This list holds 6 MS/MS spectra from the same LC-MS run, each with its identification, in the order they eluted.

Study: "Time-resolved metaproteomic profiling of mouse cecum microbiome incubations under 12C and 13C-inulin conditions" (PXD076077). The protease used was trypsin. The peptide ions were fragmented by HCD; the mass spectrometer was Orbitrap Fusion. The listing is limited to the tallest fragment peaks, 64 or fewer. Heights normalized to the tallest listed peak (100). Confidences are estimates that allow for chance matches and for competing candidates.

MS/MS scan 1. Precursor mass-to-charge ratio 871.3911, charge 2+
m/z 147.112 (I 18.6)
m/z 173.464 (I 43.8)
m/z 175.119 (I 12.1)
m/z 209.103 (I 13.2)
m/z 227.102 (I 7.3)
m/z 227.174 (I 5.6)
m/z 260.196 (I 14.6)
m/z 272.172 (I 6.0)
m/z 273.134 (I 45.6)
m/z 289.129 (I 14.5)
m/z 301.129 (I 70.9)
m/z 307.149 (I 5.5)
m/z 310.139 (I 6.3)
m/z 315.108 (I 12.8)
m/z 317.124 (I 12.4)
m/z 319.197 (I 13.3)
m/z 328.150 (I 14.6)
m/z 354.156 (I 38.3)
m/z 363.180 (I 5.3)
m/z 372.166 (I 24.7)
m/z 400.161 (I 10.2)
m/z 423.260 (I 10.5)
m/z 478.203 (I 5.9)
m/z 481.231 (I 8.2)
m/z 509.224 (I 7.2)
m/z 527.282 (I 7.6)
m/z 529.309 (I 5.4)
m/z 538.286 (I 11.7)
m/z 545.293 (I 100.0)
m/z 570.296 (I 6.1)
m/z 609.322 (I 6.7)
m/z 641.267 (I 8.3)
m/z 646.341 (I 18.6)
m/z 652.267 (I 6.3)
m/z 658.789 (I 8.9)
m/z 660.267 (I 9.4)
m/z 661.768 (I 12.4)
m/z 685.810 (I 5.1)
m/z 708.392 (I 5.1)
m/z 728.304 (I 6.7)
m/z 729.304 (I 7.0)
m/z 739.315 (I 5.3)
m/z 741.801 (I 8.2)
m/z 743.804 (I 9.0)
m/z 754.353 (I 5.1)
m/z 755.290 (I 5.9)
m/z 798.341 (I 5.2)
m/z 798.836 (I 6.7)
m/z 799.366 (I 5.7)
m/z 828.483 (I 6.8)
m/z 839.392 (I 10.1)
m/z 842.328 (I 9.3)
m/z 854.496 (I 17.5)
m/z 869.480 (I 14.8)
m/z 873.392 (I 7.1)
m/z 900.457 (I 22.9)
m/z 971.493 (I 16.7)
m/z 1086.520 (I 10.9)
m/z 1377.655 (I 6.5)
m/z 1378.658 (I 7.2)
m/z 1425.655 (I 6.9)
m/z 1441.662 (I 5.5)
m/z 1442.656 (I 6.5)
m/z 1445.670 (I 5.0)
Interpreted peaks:
147.112: y1 +K
260.196: y2 +I
423.260: y3 +Y
538.286: y4 +D
609.322: y5 +A
900.457: y8 +PGH
971.493: y9 +A
1086.520: y10 +D
685.810: y12^2+ +HM(+15.99)
1441.662: y13 +A
301.129: b2 +HY
372.166: b3 +A
509.224: b4 +H
842.328: b7 +M(+15.99)DA
660.267: b12^2+
741.801: b13^2+ +Y
798.341: b14^2+ +I
1377.655: y13-CH4SO
354.156: b3-H2O
273.134: a2
481.231: a4
839.392: p-CH4SO^2+
478.203: internal-PGHAD
641.267: internal-PGHADY
798.836: b14^2+ iso1
1378.658: y13-CH4SO iso1
1442.656: y13 iso1
Candidate: HYAHM(+15.99)DAPGHADYIK
Reliability: 99%

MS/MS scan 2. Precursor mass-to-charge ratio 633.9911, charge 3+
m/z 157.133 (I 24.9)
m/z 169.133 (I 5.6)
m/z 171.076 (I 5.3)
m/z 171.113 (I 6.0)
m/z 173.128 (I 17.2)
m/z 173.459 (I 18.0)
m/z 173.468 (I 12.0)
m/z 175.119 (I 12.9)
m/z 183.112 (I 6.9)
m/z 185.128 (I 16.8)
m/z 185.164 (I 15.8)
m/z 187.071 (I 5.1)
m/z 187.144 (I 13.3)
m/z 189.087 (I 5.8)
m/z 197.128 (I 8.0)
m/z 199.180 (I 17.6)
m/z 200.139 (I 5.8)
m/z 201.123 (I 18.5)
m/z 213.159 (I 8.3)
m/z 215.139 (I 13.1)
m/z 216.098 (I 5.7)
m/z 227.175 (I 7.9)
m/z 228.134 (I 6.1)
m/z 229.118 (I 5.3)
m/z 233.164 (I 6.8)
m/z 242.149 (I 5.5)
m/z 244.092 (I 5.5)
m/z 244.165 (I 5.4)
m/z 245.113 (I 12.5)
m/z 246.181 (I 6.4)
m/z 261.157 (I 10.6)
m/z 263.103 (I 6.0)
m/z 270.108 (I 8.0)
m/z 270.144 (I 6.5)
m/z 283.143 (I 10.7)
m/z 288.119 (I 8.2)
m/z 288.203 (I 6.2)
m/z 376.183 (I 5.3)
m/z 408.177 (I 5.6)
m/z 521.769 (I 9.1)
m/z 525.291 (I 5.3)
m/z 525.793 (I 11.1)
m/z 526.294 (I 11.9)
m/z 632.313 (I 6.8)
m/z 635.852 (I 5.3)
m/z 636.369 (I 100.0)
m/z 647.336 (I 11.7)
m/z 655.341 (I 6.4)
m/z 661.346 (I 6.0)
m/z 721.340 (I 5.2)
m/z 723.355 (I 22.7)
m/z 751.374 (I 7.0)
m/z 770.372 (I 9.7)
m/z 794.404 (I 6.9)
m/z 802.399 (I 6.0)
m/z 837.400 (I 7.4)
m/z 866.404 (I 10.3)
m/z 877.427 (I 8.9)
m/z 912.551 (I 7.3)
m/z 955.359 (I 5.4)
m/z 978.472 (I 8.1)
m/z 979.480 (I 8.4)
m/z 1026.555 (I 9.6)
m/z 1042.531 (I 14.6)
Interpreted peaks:
261.157: y3 +GGK
376.183: y4 +D
647.336: y7 +TAV
837.400: y17^2+
227.175: b2 +II
877.427: b18^2+
199.180: a2
Candidate: IITC(+57.02)HLGNGSSITAVDGGK
Reliability: 90%

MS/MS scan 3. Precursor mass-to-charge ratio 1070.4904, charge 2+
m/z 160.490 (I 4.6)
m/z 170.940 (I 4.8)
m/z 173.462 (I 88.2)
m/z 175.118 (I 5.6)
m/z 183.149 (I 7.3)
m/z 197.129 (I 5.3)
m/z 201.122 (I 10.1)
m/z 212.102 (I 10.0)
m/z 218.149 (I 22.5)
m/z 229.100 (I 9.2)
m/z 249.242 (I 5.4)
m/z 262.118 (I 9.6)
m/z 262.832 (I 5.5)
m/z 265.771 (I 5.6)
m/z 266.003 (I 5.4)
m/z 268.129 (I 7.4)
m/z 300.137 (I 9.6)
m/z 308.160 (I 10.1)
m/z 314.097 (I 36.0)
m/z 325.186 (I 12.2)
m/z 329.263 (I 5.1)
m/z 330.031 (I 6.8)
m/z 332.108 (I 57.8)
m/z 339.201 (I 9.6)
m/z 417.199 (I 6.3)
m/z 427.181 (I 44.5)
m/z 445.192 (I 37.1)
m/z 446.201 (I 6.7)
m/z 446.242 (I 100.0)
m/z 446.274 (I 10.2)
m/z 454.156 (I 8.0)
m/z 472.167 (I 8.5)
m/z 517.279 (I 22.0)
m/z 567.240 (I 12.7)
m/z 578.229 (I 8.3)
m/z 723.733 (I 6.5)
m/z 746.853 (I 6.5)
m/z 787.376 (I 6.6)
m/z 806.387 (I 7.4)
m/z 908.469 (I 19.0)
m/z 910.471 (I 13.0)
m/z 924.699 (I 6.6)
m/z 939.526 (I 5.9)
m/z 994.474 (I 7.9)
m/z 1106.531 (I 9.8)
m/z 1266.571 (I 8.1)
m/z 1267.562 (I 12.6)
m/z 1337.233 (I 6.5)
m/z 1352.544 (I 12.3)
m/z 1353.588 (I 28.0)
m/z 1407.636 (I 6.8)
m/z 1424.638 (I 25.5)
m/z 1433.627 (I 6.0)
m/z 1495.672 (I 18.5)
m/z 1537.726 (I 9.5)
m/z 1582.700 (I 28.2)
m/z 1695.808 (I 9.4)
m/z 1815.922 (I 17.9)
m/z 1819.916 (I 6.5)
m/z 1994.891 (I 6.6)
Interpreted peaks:
218.149: y2 +AK
446.242: y4 +PM
517.279: y5 +A
1106.531: y10
1266.571: y11 +C(+57.02)
1353.588: y12 +S
1424.638: y13 +A
1495.672: y14 +A
1582.700: y15 +S
445.192: b4
787.376: b8
201.122: y2-NH3
427.181: b4-H2O
417.199: a4
229.100: internal-PM
300.137: internal-APM
Candidate: EDTVISAASC(+57.02)TTNC(+57.02)LAPMAK
Reliability: 99%

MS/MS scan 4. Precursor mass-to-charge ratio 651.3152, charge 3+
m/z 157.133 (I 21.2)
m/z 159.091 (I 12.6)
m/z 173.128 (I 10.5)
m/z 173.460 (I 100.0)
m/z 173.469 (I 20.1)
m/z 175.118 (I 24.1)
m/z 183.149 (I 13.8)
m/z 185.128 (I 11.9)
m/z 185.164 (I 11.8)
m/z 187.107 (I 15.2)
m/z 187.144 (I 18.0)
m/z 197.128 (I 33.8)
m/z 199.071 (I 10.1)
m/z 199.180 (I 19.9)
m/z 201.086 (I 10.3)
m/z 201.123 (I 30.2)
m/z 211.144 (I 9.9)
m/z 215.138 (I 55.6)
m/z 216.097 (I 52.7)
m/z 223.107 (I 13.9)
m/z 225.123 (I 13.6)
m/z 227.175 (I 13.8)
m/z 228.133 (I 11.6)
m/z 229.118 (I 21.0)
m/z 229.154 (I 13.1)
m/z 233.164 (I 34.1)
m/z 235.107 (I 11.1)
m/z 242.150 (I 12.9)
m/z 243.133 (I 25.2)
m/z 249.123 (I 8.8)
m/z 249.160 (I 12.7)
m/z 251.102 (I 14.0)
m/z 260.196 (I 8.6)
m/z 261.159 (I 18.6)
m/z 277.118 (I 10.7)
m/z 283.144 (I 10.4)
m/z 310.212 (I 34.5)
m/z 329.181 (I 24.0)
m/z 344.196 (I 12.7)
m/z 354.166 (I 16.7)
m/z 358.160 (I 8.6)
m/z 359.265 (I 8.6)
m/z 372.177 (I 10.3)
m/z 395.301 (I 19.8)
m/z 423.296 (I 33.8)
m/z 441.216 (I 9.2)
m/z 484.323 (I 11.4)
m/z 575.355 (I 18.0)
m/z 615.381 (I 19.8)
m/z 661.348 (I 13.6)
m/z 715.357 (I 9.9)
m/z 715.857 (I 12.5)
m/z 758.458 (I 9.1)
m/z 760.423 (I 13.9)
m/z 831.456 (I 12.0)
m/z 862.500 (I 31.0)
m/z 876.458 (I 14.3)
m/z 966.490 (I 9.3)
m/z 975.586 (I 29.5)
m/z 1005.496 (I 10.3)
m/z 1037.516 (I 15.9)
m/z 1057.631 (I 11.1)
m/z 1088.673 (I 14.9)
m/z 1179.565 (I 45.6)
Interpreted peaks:
359.265: y3 +LVK
615.381: y6 +GAQ
876.458: y8 +NM(+15.99)
1005.496: y9 +E
243.133: b2 +EI
372.177: b3 +E
229.154: y2-NH3
225.123: b2-H2O
354.166: b3-H2O
215.138: a2
Candidate: EIELEDAFENM(+15.99)GAQLVK
Reliability: 90%

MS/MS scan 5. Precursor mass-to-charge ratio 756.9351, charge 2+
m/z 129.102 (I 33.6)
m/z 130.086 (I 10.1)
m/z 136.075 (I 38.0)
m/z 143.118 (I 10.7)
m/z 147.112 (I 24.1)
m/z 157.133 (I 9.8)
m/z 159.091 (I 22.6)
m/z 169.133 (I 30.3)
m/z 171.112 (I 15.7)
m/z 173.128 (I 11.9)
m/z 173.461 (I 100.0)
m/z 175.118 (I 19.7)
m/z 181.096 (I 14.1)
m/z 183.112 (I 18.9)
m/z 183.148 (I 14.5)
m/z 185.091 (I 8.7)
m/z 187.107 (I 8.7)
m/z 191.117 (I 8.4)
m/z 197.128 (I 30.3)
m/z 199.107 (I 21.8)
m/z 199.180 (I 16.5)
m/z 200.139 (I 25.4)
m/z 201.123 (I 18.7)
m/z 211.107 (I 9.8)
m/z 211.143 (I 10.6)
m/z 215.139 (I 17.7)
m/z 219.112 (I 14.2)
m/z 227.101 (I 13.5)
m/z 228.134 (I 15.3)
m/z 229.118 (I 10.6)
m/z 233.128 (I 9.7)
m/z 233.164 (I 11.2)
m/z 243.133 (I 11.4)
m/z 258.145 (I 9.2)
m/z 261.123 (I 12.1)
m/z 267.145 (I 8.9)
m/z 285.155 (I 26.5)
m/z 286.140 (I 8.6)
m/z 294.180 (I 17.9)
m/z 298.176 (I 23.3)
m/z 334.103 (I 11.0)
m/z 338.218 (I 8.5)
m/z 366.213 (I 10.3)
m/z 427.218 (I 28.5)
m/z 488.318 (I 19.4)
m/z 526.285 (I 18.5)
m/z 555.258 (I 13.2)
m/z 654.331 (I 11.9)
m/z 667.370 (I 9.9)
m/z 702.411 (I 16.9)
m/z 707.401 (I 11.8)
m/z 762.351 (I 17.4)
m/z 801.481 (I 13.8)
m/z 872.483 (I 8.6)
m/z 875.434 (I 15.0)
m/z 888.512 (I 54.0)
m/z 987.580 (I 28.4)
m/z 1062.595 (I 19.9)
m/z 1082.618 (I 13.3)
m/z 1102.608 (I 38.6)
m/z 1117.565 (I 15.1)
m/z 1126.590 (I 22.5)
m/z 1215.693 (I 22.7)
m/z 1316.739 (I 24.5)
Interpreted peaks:
175.118: y1 +R
488.318: y4 +LTV
702.411: y6 +VD
801.481: y7 +V
888.512: y8 +S
987.580: y9 +V
1102.608: y10 +D
1215.693: y11 +L
1316.739: y12 +T
707.401: y13^2+ +P
197.128: b2 +VP
298.176: b3 +T
526.285: b5 +LD
169.133: a2
427.218: internal-PTLD
Candidate: VPTLDVSVVDLTVR
Reliability: 99%

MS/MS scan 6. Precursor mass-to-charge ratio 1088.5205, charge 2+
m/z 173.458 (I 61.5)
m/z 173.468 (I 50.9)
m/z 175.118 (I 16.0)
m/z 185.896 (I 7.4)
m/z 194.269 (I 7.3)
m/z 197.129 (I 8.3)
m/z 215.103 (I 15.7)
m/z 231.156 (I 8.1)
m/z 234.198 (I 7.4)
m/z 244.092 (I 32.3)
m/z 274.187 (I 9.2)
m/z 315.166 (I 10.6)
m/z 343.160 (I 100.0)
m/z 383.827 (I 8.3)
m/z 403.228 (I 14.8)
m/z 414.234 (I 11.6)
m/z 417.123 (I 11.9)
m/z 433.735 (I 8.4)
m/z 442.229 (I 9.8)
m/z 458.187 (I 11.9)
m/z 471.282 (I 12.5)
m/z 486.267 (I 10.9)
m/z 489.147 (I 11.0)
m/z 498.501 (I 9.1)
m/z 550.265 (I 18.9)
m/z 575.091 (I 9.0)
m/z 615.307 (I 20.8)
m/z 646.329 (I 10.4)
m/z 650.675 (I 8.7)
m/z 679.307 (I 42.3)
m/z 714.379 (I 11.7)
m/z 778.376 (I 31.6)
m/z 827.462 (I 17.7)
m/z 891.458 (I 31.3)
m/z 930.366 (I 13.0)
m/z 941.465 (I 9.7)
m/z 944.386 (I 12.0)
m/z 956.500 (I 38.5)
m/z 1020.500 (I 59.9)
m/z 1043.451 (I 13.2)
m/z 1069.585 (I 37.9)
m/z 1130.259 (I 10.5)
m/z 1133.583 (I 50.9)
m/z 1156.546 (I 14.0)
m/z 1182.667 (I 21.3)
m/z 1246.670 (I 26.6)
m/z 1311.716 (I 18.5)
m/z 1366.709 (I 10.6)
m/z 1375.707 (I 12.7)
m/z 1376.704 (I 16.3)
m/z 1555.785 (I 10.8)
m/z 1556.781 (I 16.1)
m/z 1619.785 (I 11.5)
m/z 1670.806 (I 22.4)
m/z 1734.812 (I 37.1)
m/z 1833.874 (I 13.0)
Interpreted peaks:
175.118: y1 +R
274.187: y2 +V
403.228: y3 +E
550.265: y4 +M(+15.99)
679.307: y5 +E
778.376: y6 +V
891.458: y7 +L
1020.500: y8 +E
1133.583: y9 +L
1246.670: y10 +L
1375.707: y11 +E
1619.785: y13 +DE
1734.812: y14 +D
1833.874: y15 +V
215.103: b2 +VD
343.160: b3 +Q
442.229: b4 +V
930.366: b8
1043.451: b9 +L
486.267: y4-CH4SO
615.307: y5-CH4SO
714.379: y6-CH4SO
827.462: y7-CH4SO
956.500: y8-CH4SO
1069.585: y9-CH4SO
1182.667: y10-CH4SO
1311.716: y11-CH4SO
1555.785: y13-CH4SO
1670.806: y14-CH4SO
315.166: a3
414.234: a4
244.092: internal-DQ
458.187: internal-DQVD
489.147: internal-DDEE
1376.704: y11 iso1
1556.781: y13-CH4SO iso1
Candidate: VDQVDDEELLELVEM(+15.99)EVR
Reliability: 99%